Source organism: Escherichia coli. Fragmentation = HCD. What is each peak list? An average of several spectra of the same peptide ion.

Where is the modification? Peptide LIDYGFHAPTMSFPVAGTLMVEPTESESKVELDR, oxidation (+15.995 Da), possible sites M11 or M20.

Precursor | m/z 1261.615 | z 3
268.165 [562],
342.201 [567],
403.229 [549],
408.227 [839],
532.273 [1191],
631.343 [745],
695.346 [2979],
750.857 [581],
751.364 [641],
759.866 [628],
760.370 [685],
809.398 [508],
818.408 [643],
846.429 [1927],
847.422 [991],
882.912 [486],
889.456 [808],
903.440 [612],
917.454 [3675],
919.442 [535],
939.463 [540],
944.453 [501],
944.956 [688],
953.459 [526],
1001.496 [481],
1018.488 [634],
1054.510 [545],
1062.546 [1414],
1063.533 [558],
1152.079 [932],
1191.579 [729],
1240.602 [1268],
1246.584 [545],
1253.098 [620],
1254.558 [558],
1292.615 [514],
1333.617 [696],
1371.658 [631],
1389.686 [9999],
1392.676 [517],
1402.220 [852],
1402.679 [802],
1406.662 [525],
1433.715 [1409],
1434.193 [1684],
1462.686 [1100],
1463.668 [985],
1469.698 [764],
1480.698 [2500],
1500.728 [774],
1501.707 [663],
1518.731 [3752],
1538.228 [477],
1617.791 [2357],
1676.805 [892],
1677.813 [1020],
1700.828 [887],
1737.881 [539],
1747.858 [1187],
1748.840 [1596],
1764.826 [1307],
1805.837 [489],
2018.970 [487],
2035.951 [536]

The evidence from b13 at 1480.698, b16 at 1747.858 and y15 at 1764.826 fits M20 and not M11. The site is M20, that is, LIDYGFHAPTMSFPVAGTLM[+15.9949]VEPTESESKVELDR.

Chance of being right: 0.99
Identified fragments: 268.165 int PVA, 342.201 b3, 403.229 y3, 532.273 y4, 631.343 y5, 695.346 y12^2, 750.857 y13-H2O^2, 751.364 y13-NH3^2, 759.866 y13^2, 760.370 y13^2 isotope, 809.398 y14^2, 818.408 a7, 846.429 b7, 847.422 b7 isotope, 882.912 y15^2, 889.456 a8, 917.454 b8, 939.463 y16^2, 944.453 b18-H2O^2, 944.956 b18-H2O^2 isotope, 953.459 b18^2, 1018.488 y18^2, 1062.546 y9, 1063.533 y9 isotope, 1152.079 y21^2, 1191.579 y10, 1246.584 b11, 1292.615 y11, 1333.617 b12, 1371.658 y12-H2O, 1389.686 y12, 1433.715 y26^2, 1434.193 y26^2 isotope, 1462.686 b13-H2O, 1463.668 b13-H2O isotope, 1480.698 b13, 1500.728 y13-H2O, 1501.707 y13-NH3, 1518.731 y13, 1617.791 y14, 1676.805 b15, 1677.813 b15 isotope, 1700.828 y15-CH4SO, 1747.858 b16, 1748.840 b16 isotope, 1764.826 y15, 2018.970 b19, 2035.951 y18